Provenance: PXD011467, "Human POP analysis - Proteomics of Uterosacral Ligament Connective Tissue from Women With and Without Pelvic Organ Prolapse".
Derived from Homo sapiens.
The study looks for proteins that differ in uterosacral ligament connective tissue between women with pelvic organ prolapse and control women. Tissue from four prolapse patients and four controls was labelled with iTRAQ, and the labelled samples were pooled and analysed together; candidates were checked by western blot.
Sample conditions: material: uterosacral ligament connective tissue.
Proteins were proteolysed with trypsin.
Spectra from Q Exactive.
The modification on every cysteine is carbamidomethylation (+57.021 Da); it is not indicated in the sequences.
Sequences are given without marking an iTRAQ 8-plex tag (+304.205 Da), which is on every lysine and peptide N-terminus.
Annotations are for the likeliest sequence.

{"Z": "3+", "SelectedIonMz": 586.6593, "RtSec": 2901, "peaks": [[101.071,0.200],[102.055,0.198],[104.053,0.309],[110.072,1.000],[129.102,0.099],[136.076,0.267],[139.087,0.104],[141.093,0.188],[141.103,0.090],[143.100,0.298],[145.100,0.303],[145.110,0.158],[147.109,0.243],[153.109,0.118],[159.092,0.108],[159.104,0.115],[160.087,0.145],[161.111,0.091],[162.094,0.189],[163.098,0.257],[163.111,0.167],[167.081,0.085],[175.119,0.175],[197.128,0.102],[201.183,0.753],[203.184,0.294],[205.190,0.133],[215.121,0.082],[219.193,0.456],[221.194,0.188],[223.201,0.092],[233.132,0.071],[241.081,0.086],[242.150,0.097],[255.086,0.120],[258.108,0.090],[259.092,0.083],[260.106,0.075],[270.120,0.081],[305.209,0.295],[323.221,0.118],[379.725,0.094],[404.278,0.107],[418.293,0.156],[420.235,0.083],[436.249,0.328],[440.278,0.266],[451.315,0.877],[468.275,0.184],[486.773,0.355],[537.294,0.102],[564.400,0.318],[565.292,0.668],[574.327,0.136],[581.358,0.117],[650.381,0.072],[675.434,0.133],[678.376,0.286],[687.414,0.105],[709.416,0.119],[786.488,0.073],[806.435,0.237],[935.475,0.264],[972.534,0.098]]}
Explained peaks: 451.315 y1; 565.292 b2; 436.249 b1; 564.400 y2; 104.053 imm. M; 305.209 cleaved tag; 678.376 b3; 935.475 b5; 806.435 b4; 101.071 imm. Q; 102.055 imm. E; 675.434 y3-17; 537.294 a2; 650.381 a3
Putative peptide: MELQEMQLK (50%); MEIQEMQLK (50%)
Neutral mass: 1756.956 Da